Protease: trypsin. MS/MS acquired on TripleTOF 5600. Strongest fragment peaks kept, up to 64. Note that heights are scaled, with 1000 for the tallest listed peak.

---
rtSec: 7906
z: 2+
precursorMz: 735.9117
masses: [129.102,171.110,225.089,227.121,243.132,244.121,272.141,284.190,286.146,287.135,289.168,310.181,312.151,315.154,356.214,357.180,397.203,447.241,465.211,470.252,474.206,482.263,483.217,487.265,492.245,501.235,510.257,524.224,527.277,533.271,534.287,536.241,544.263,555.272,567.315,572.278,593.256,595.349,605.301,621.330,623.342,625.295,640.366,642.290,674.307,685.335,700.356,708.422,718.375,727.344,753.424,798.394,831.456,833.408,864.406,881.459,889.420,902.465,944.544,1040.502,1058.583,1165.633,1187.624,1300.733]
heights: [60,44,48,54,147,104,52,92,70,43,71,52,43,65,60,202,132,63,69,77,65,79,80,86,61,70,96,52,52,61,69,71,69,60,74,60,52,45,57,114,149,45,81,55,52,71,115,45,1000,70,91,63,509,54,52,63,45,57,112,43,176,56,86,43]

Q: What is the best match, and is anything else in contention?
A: GILENIIPSSTGAAK
Confidence in the match: confident

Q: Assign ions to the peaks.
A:
y8: 718.375
y9: 831.456
y11: 1058.583
b6-NH3: 623.342
internal-LE: 243.132
y8-H2O: 700.356
y7: 621.330
y10: 944.544
b5-NH3: 510.257
y12: 1187.624
b6: 640.366
y6: 534.287
y1-H2O: 129.102
b12-NH3: 1165.633
b5: 527.277
b2: 171.110
y13: 1300.733

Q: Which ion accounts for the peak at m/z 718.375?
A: The signal at m/z 718.375 corresponds to y8, namely the last 8 residues (PSSTGAAK), charge 1+.

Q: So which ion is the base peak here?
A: The peak at m/z 718.375 is y8: the last 8 residues (PSSTGAAK), charge 1+.